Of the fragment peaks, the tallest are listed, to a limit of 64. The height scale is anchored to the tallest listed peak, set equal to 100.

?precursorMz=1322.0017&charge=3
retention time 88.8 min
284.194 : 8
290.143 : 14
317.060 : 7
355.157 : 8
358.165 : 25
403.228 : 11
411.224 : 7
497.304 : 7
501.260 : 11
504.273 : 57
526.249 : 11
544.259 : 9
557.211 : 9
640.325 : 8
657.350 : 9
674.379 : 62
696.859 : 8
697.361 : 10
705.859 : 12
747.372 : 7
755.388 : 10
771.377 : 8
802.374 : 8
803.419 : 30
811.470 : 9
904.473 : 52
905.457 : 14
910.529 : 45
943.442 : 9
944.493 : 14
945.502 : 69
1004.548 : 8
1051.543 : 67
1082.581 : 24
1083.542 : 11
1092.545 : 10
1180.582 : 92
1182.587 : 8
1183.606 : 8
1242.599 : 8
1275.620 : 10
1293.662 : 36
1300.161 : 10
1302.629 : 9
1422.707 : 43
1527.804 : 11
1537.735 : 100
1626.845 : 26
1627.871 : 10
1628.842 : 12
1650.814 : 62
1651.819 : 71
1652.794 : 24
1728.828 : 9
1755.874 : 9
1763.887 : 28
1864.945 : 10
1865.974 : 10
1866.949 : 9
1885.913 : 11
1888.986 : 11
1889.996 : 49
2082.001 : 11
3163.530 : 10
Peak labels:
290.143  y2 +DR
403.228  y3 +I
504.273  y4 +T
674.379  y6 +GL
803.419  y7 +E
904.473  y8 +T
1051.543  y9 +F
1180.582  y10 +E
1293.662  y11 +I
1422.707  y12 +E
1537.735  y13 +D
1650.814  y14 +I
1763.887  y15 +L
1864.945  y16 +T
497.304  b5
811.470  b8 +ADK
910.529  b9 +V
1082.581  b11 +GD
1527.804  b16
1626.845  b17 +V
657.350  y6-NH3
705.859  b15-H2O 2+
755.388  b16-H2O 2+
1866.949  b19-H2O
2082.001  b21-H2O
1092.545  b22-NH3 2+
1651.819  y14 13C
Proposed peptide: IIAQAADKVGDTGSTVVEESQTLIDEIEFTEGLTIDR
Assignment confidence: 99%
Mass error: -0.4 ppm | Bond coverage: 20 of 36 | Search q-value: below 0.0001 | Source protein: 60 kDa chaperonin (PTTT1_LOCUS29181, A0A8J9X3L6) | Neutral mass: 3962.983 Da | Order not shown by the fragments: I1-A5, A6-K8, G10-D11, T12-V16, E18-Q21, G32-L33, D36-R37

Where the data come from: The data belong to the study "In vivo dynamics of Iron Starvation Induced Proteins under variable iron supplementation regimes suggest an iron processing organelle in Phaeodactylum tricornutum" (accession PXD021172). The sample was sourced from Phaeodactylum tricornutum. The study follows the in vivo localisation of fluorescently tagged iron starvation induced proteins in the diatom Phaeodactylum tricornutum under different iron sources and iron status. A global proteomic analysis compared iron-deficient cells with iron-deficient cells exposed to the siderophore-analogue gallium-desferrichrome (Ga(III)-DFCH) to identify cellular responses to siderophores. Sample details: material: cells. Proteins were subjected to digestion with trypsin. The measurements were made on Q Exactive Plus.